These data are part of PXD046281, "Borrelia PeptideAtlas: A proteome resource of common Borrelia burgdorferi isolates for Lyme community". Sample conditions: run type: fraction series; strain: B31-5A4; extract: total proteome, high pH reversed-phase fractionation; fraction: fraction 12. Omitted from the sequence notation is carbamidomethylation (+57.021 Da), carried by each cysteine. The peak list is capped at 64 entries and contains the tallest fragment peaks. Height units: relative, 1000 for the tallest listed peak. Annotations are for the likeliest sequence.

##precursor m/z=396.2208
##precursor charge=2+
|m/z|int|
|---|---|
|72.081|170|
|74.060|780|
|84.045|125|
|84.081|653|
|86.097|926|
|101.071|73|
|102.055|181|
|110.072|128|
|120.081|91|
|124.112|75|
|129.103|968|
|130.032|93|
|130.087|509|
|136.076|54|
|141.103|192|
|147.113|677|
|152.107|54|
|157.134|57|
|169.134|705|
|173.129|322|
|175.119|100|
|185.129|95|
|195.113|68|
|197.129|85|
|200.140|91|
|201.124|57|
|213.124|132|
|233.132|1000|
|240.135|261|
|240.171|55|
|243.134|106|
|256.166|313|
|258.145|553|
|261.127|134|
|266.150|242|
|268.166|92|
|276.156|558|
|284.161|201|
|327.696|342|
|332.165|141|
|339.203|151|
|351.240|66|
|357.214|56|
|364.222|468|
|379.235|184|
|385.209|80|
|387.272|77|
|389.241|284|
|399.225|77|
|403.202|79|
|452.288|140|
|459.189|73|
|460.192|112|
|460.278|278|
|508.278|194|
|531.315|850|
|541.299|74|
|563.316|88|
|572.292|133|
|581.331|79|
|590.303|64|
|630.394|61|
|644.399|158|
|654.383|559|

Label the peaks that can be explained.
m/z 147.113: y1 +K
m/z 276.156: y2 +E
m/z 389.241: y3 +I
m/z 460.278: y4 +A
m/z 531.315: y5 +A
m/z 644.399: y6 +I
m/z 261.127: b2 +M(ox)I
m/z 332.165: b3 +A
m/z 403.202: b4 +A
m/z 129.103: y1-H2O
m/z 130.087: y1-NH3
m/z 258.145: y2-H2O
m/z 197.129: b2-CH4SO
m/z 268.166: b3-CH4SO
m/z 339.203: b4-CH4SO
m/z 452.288: b5-CH4SO
m/z 581.331: b6-CH4SO
m/z 233.132: a2
m/z 364.222: prec-CH4SO²⁺
m/z 157.134: int(IA-CO)
m/z 185.129: int(IA)
m/z 243.134: int(IE)
m/z 256.166: int(IAA)
m/z 385.209: int(AAIE)
m/z 84.045: imm E-H2O
m/z 84.081: imm K-NH3
m/z 86.097: imm L/I
m/z 102.055: imm E

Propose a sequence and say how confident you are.
M(ox)IAAIEK [near certain]

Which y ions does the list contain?
y1, y2, y3, y4, y5 and y6.